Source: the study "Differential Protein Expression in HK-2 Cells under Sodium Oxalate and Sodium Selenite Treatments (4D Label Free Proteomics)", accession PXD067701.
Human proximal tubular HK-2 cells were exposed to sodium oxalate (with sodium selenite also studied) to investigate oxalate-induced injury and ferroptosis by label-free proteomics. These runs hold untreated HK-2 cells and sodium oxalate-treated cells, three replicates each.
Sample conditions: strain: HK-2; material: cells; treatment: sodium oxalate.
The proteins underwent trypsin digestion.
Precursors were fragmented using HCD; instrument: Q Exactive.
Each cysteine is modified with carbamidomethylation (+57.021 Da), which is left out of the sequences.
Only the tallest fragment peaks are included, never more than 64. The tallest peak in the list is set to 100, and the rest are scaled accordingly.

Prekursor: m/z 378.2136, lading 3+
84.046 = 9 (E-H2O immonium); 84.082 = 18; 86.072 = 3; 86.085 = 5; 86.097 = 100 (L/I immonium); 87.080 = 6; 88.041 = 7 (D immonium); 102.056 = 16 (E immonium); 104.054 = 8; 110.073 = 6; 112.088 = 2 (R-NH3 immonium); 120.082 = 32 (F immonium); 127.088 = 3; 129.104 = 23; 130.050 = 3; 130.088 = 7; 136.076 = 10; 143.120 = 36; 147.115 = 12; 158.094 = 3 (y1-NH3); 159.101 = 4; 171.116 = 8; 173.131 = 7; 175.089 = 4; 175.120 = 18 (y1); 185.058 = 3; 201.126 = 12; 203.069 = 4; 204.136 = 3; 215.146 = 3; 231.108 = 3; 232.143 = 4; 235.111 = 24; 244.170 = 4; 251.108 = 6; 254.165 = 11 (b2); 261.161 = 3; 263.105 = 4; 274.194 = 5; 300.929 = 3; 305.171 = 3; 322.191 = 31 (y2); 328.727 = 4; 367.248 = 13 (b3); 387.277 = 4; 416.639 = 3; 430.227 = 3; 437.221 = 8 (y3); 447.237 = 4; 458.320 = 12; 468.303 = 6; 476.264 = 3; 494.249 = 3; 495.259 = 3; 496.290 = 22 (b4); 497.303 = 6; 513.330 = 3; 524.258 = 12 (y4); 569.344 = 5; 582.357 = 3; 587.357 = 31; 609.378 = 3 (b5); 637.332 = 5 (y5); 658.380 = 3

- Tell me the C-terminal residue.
  Arginine [R].

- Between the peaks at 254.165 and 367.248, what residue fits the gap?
  The residue matching the gap of 113.083 is leucine or isoleucine (L/I), residue mass 113.084.

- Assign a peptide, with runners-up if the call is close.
  - RPLELSDFR - 99%

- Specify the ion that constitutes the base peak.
  The peak at m/z 86.097 is L/I immonium: the immonium ion of leucine or isoleucine.